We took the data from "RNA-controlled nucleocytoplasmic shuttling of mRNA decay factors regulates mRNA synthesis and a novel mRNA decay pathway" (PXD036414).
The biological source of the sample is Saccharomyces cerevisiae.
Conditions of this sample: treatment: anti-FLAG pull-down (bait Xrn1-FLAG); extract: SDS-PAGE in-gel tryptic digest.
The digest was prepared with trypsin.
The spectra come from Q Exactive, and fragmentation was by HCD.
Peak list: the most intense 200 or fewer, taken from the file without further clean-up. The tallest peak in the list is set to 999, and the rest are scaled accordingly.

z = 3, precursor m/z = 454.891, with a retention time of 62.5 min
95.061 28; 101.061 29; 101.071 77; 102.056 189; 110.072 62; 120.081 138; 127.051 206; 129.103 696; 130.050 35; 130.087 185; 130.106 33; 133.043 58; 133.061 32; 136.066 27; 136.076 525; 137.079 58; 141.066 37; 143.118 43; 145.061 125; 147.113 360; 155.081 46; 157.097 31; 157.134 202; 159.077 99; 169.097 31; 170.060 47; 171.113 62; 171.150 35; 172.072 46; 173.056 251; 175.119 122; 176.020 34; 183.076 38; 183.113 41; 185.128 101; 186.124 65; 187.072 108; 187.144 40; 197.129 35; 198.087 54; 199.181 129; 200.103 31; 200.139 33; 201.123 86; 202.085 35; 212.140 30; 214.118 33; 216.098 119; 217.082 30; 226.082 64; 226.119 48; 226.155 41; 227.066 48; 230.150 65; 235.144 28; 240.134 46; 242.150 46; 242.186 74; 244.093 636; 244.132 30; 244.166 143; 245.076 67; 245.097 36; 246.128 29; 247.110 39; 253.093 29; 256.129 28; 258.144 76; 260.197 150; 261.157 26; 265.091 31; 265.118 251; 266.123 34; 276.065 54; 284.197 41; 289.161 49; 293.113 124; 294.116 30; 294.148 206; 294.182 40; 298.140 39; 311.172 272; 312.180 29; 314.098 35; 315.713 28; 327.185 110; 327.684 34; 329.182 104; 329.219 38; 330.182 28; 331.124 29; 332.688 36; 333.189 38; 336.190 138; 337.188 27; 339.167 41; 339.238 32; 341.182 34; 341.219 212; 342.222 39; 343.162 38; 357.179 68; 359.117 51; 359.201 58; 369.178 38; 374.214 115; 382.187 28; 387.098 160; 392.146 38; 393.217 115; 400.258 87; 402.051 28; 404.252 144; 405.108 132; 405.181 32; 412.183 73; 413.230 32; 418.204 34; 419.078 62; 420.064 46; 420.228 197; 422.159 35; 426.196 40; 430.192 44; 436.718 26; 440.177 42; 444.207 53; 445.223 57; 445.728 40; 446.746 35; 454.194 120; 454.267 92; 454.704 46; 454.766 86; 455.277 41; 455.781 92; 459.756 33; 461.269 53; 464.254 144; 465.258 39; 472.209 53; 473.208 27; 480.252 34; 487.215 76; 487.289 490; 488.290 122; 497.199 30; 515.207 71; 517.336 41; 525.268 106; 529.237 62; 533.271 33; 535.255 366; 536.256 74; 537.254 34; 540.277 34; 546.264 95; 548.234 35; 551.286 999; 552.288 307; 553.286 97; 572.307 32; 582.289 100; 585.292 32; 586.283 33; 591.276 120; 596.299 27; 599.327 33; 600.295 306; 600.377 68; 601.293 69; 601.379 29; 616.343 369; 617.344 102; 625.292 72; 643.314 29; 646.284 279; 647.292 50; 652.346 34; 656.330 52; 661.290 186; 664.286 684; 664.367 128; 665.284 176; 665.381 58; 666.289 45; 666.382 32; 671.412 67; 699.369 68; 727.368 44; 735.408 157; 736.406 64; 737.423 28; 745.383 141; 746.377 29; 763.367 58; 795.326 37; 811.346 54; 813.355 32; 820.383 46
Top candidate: LKGEN[+0.9840]GVEDC[+57.0215]LK (probable, 95%)
Modified residues: deamidation on N5 and carbamidomethylation on C10
Chemical formula: C56H95N15O22S
Monoisotopic mass: 1361.6497 Da
Bonds covered: 9 of 11
Species: Saccharomyces cerevisiae
Measured neutral mass: 1361.651 Da
Stretches of unproven order: G3-N5
Ion assignments:
  102.056 E immonium
  129.103 y1-H2O
  130.087 y1-NH3
  130.106 y1-H2O isotope
  133.043 C(cam) immonium
  147.113 y1
  242.186 b2
  260.197 y2
  341.182 b7-H2O 2+
  359.117 int GEN[+0.9840]G
  382.187 y6 2+
  387.098 int EDC[+57.0215]-H2O
  405.108 int EDC[+57.0215]
  420.228 y3
  430.192 int KGEN[+0.9840]
  525.268 b5-H2O
  535.255 y4
  536.256 y4 isotope
  537.254 y4 2nd isotope
  572.307 a6
  582.289 b6-H2O
  600.295 b6
  601.293 b6 isotope
  625.292 y11 2+
  646.284 y5-H2O
  647.292 y5-H2O isotope
  699.369 b7
  763.367 y6
  820.383 y7